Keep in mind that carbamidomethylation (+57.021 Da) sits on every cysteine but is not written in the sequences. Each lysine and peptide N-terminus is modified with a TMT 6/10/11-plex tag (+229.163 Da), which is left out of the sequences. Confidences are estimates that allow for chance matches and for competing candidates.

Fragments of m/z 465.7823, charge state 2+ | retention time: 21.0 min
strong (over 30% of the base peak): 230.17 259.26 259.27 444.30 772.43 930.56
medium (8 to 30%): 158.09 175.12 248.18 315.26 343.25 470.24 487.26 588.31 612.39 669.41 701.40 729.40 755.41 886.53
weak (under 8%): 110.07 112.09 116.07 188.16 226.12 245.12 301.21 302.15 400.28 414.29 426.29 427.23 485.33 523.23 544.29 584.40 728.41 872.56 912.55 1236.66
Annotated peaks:
mz,ion
175.12,y1
487.26,y5
588.31,y6
343.25,b1
444.30,b2
612.39,b4
669.41,b5
158.09,y1-NH3
245.12,y2-NH3
302.15,y3-NH3
470.24,y5-NH3
426.29,b2-H2O
315.26,a1
584.40,a4
930.56,precursor
226.12,PAG internal
112.09,immonium R-NH3
230.17,tag ion
Candidate: LTPAGSR - secure
Modifications: only the fixed ones; Calculated monoisotopic mass: 929.5497 Da; Intensity explained: 49%; Bond coverage: 5 of 6; From protein: DNA topoisomerase 4 subunit B (parE, Q59192); Measured neutral mass: 929.550 Da; Order not shown by the fragments: P3-A4

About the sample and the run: This one is from Bacillus subtilis PY79. The sample: strain: PY79; material: mature spores; extract: high pH reversed-phase peptide fraction; fraction: 5. The proteins underwent trypsin digestion. Mass spectrometer used: Orbitrap Fusion.